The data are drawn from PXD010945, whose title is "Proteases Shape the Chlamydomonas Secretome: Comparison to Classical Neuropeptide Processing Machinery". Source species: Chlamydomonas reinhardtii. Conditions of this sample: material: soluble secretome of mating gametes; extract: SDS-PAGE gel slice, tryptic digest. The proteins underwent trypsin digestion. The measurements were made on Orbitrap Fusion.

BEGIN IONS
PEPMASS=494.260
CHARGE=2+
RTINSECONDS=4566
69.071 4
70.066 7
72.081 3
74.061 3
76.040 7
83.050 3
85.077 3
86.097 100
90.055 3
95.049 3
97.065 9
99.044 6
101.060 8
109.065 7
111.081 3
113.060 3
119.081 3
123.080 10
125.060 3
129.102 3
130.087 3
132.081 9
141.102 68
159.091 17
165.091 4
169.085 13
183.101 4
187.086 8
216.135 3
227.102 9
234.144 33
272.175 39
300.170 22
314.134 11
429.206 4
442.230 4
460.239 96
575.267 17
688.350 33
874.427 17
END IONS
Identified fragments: 234.144 y2 | 460.239 y4 | 575.267 y5 | 688.350 y6 | 874.427 y7 | 300.170 b2 | 129.102 y1-H2O | 130.087 y1-NH3 | 216.135 y2-H2O | 442.230 y4-H2O | 429.206 y7-NH3++ | 272.175 a2 | 227.102 int(PE) | 314.134 int(PES) | 70.066 immonium P | 86.097 immonium L/I | 159.091 immonium W
ID: IWLDPESK (99%)
PTMs: none
Bonds covered: 5 of 7
Organism: Chlamydomonas reinhardtii